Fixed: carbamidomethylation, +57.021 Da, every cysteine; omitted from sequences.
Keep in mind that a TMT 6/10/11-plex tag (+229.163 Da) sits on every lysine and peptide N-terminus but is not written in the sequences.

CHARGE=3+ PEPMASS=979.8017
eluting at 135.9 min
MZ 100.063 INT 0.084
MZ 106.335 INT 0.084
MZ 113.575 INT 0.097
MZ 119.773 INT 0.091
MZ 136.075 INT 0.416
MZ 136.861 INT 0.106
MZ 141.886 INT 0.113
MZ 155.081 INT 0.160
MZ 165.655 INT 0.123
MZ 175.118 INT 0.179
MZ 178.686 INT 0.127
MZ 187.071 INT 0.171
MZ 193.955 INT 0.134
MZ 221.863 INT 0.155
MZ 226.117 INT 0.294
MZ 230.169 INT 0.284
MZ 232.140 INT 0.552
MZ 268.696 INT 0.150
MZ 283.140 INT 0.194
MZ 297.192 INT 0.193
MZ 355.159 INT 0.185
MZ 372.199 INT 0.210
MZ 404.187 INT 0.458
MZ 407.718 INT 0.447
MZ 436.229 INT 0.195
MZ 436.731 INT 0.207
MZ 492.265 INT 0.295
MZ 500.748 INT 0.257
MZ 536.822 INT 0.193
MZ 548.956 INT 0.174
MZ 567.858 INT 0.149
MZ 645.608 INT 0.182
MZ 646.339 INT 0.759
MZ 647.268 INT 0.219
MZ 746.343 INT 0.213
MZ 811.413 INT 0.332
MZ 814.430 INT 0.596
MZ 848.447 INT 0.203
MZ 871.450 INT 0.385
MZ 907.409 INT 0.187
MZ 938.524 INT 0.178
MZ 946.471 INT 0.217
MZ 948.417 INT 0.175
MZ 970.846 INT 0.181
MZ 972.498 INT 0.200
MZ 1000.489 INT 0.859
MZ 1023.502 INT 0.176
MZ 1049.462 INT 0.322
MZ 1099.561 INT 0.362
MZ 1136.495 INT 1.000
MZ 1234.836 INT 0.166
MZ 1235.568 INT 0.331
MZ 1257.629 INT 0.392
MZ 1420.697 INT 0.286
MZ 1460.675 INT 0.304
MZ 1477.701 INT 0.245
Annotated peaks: 175.118: y1+ | 232.140: y2+ | 404.187: y4+ | 647.268: y6+ | 746.343: y7+ | 948.417: y9+ | 1049.462: y10+ | 1136.495: y11+ | 1235.568: y12+ | 1460.675: y15+ | 492.265: b2+ | 646.339: b4+ | 814.430: b6+ | 871.450: b7+ | 1000.489: b8+ | 1099.561: b9+ | 1257.629: b11+ | 1420.697: b12+ | 1477.701: b13+ | 972.498: a8+ | 155.081: internal-PG | 187.071: internal-GE | 226.117: internal-GPA | 283.140: internal-GPAG | 355.159: internal-PAGE | 136.075: imm Y | 230.169: tag ion
Peptide call: DFPGPAGEVSAYGPGAVSTAMVQDGDGR [confident]
Modifications: only the fixed ones | Calculated monoisotopic mass: 2936.3813 Da | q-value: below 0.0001 | From protein: FERM domain-containing protein (EPB41L2, A0ABI7X4X9) | Taxon: Felis catus | Order not fixed by the main ion series: D1-F2, P3-G4, P5-A6, S10-A11, P14-A16, A20-M21, Q23-D24, G25-D26

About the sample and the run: Sample organism: Felis catus. Sample conditions: material: kidney cortex. The protein sample was treated with trypsin for digestion. Source instrument: Orbitrap Fusion Lumos.